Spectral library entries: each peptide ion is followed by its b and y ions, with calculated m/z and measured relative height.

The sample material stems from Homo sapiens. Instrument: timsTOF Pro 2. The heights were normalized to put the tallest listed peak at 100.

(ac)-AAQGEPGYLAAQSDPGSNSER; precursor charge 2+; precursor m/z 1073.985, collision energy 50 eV
1218.535|71 y12
1147.497|45 y11
1076.460|38 y10
948.402|80 y9
861.370|40 y8
816.352|52 b8
746.343|100 y7
499.215|76 b5
370.172|68 b4
313.151|84 b3

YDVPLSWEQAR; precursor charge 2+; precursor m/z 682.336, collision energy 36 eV
1200.601|64 y10
1085.574|81 y9
986.505|38 y8
889.453|51 y7
861.414|51 b7
776.369|68 y6
689.337|100 y5
378.166|69 b3
279.098|98 b2

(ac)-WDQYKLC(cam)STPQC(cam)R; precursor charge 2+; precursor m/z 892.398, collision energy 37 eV
1312.614|23 y10
1149.550|46 y9
1036.456|98 b7
1021.455|19 y8
908.371|23 y7
876.425|48 b6
748.341|84 y6
635.246|100 b4

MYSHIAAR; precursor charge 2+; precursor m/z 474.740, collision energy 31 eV
817.432|46 y7
654.368|89 y6
567.336|87 y5
519.202|80 b4
430.277|100 y4

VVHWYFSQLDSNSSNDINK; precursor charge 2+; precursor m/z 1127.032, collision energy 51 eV
1093.476|73 y10
832.414|50 b6
777.374|42 y7
690.342|55 y6
685.346|60 b5
522.282|73 b4
489.267|100 y4

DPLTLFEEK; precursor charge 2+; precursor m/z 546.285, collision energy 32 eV
879.482|53 y7
766.398|62 y6
687.371|51 b6
665.350|50 y5
552.266|39 y4
540.303|60 b5
427.219|80 b4
405.198|80 y3
276.155|100 y2